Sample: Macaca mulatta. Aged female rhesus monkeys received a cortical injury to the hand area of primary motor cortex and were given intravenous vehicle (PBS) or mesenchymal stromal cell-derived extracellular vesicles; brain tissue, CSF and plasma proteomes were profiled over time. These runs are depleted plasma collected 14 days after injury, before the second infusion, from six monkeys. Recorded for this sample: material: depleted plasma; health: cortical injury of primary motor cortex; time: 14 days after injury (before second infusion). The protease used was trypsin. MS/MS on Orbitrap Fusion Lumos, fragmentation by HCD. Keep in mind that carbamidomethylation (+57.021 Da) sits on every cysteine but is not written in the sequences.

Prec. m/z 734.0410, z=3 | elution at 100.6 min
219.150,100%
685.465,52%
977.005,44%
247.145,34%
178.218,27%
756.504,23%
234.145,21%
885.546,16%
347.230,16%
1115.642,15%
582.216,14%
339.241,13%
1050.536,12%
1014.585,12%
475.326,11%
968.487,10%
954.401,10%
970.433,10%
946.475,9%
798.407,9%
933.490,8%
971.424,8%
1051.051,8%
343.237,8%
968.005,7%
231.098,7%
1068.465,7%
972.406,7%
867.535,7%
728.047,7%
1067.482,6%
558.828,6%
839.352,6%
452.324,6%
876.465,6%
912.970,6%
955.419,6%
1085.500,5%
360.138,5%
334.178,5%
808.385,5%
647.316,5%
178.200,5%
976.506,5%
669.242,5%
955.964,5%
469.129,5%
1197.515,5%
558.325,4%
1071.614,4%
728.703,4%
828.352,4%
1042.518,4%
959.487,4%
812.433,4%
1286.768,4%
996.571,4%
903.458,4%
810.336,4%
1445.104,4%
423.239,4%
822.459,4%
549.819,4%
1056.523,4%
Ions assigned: y2+ +SK (234.15) | y3+ +L (347.23) | y4+ +K (475.33) | y6+ +PL (685.47) | y6++ (343.24) | y7+ +A (756.50) | y8+ +E (885.55) | y9+ +E (1014.59) | y10+ +T (1115.64) | y10++ (558.33) | b2+ +VF (247.15) | b3+ +S (334.18) | b8+ (828.35) | b10+ +SG (972.41) | b11+ +I (1085.50) | y8-H2O+ (867.54) | y9-H2O+ (996.57) | y19-H2O++ (968.49) | y20-NH3++ (1042.52) | b8-H2O+ (810.34) | b10-H2O+ (954.40) | b11-H2O+ (1067.48) | b11-NH3+ (1068.47) | a2+ (219.15) | precursor-H2O+++ (728.05) | int(TE) (231.10) | int(PLK) (339.24) | int(PLKL) (452.32)
ID: VFSNGADLSGITEEAPLKLSK, carrying an aluminium ion in place of three protons (+23.958 Da) at an undetermined site
Probability: 90%